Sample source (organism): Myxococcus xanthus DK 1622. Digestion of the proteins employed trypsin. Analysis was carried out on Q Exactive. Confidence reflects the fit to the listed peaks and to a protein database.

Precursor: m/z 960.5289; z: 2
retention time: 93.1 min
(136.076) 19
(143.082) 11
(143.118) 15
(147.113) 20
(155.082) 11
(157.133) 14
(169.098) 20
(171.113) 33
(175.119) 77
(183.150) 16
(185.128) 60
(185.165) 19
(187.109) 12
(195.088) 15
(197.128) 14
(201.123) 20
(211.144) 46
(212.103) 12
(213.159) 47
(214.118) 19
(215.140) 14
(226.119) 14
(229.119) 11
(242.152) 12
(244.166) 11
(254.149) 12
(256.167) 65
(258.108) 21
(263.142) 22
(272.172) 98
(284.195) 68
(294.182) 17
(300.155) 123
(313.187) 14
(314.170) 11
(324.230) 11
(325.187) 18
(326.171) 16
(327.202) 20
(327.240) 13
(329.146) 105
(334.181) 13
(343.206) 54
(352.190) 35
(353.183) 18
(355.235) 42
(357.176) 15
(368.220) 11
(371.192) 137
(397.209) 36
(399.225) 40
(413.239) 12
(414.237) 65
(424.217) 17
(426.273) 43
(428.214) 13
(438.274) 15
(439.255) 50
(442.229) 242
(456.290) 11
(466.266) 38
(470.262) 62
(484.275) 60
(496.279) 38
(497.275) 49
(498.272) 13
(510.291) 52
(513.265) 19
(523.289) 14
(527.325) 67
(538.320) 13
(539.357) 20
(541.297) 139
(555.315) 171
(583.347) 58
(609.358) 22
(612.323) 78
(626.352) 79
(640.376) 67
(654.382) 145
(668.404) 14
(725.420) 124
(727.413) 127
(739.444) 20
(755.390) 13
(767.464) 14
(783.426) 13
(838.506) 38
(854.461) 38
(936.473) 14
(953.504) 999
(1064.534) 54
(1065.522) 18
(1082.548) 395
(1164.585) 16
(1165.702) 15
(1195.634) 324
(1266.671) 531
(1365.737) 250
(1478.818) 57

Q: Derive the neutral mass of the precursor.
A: Multiplying (m/z − 1.00728) by 2 gives a neutral mass of 1919.043 Da.

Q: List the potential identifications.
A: AALDALVALEPESPLSAPR [near certain, 99%]

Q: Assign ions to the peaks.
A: y9 953.504, y12 1266.671, y10 1082.548, y11 1195.634, y13 1365.737, b5 442.229, b6 555.315, b7 654.382, b4 371.192, y7 727.413, b8 725.420, int(ALD) 300.155, y2 272.172, y1 175.119, int(ALV) 284.195, y6 640.376, a5 414.237, b3 256.167, int(AL) 185.128, y14 1478.818, y10-H2O 1064.534, y3 343.206, int(LV) 213.159, int(PL) 211.144, int(ALVA) 355.235, int(DALV) 399.225, b9 838.506, int(PLSAP) 466.266, int(VA) 171.113, int(AP) 169.098, int(LS) 201.123, int(LV-CO) 185.165, y10-NH3 1065.522, b4-H2O 353.183, b5-H2O 424.217, int(PL-CO) 183.150, int(VA-CO) 143.118, int(AL-CO) 157.133, y9-NH3 936.473, int(LDAL) 413.239, int(ALE) 314.170, b2 143.082, int(LD) 229.119

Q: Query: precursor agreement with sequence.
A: The theoretical value, m/z 960.5255, yields a relative error of +3.6 ppm.

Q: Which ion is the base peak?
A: Ion y9 is the peak at m/z 953.504: the last 9 residues (PESPLSAPR), charge 1+.

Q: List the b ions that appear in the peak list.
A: b2, b3, b4, b5, b6, b7, b8 and b9.